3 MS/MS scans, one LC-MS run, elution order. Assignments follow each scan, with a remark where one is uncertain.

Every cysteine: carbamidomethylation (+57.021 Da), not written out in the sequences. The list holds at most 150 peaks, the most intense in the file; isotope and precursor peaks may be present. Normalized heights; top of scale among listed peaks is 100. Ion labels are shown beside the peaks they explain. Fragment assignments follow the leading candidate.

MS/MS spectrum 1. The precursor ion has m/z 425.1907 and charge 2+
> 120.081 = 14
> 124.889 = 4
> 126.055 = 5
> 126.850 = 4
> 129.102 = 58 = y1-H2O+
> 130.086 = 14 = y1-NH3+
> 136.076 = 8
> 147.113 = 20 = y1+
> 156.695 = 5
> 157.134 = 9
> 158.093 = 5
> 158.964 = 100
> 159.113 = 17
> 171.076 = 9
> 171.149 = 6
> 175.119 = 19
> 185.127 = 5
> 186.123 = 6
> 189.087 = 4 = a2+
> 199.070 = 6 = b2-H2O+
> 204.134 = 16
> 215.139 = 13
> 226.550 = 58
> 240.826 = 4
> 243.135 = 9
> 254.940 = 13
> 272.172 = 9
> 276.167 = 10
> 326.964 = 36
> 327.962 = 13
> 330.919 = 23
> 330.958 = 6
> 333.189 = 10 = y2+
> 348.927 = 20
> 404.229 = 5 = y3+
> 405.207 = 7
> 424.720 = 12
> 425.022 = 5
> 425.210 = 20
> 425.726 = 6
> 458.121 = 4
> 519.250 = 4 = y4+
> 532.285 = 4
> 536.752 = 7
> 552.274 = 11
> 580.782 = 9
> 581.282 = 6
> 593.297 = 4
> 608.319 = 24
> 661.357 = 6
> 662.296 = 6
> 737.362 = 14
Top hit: ESGGDAWK [80%]

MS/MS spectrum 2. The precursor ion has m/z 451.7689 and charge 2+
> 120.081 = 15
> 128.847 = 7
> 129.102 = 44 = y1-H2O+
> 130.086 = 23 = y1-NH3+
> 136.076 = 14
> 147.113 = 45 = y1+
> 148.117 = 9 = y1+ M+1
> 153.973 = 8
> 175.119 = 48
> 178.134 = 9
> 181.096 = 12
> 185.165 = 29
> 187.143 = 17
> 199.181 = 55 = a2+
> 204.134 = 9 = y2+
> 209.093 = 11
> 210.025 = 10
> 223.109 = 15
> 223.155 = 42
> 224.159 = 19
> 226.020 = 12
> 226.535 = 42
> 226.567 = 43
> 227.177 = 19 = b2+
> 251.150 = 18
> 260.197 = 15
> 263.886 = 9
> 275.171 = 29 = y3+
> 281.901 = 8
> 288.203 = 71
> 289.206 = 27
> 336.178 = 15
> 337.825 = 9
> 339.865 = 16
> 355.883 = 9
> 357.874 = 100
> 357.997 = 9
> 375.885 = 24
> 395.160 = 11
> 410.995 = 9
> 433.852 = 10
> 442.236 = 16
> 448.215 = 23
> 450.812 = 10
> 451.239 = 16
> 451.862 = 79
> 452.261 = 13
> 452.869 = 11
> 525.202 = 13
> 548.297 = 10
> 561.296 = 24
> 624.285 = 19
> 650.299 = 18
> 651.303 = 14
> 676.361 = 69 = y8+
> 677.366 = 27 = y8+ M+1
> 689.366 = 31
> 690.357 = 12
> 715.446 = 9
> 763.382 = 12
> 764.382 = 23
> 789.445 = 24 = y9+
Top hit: ILGASSVAGK [85%] / IIGASSVAGK [5%]
Monoisotopic mass: 901.5233 Da | Precursor mass error: -0.0 ppm

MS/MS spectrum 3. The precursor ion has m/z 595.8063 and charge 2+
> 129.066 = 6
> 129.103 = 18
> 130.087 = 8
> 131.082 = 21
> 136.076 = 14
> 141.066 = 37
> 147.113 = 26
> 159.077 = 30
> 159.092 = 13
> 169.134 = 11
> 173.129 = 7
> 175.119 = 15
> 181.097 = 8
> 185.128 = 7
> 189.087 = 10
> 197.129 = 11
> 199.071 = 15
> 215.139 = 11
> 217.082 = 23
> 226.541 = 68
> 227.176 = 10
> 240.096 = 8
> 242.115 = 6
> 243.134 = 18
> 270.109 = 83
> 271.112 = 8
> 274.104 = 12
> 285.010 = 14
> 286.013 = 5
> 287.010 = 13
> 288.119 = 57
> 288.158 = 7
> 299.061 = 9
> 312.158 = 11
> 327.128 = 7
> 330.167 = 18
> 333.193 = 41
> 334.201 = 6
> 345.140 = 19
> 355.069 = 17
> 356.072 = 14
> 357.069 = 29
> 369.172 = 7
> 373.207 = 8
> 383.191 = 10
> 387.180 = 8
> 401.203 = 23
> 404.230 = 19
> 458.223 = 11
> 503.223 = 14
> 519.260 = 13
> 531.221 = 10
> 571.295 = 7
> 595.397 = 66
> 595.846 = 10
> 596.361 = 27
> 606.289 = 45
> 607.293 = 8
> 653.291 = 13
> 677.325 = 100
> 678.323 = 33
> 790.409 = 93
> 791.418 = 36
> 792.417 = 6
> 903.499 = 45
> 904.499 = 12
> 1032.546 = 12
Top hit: not identified

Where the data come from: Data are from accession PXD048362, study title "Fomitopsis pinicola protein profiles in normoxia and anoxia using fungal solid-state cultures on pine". Origin (species): Fomitopsis pinicola. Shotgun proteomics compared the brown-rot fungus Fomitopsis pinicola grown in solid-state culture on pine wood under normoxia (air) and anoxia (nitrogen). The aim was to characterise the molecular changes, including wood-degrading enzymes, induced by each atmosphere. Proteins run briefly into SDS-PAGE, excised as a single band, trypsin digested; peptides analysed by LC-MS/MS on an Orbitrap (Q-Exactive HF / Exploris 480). Protease for the digest: trypsin. The mass spectrometer used for acquisition was Orbitrap Exploris 480.